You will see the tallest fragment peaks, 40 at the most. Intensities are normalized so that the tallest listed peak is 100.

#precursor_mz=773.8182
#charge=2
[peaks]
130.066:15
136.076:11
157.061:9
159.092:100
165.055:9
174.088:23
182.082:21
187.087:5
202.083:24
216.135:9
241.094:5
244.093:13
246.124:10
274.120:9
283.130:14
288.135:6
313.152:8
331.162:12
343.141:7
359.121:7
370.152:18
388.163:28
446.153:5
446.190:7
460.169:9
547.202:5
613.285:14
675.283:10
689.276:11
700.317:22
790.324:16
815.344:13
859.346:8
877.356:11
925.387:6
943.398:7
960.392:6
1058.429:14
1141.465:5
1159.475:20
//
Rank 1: NSWTDQDSKDSTY
Conf.: confident
Mods: none
Chemical formula: C64H91N17O28
Matched intensity: 79%
Cleavages seen: 9 of 12
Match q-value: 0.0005
Observed mass: 1545.622 Da
Peak assignments: {"136.08": "Imm-Y", "159.09": "Imm-W", "174.09": "a2", "182.08": "y1", "202.08": "b2", "216.14": "internal SK", "244.09": "internal DQ", "246.12": "internal SW-CO", "274.12": "internal SW", "283.13": "y2", "288.14": "internal WT", "313.15": "internal DSK-H2O", "331.16": "internal DSK", "359.12": "internal DQD", "370.15": "b3-H2O", "388.16": "b3", "446.15": "internal DQDS", "446.19": "internal DSKD", "460.17": "internal TDQD", "613.29": "y5", "700.32": "y6", "815.34": "y7", "925.39": "y8-H2O", "943.40": "y8", "1058.43": "y9", "1141.47": "y10-H2O", "1159.48": "y10"}

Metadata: Source species: Caenorhabditis elegans. Sample conditions: strain: syp-4::ha(ie29); gfp::cosa-1(meIs8); genotype: HA-tagged SYP-4, GFP-tagged COSA-1; material: meiotic nuclei from germline; time: young adult (48 hours after L1); medium: peptone-enriched nematode growth medium with E. coli OP50; treatment: bait: anti-HA antibody (SYP-4::HA); extract: anti-HA immunoprecipitation, in-gel digestion. The digesting enzyme was chymotrypsin.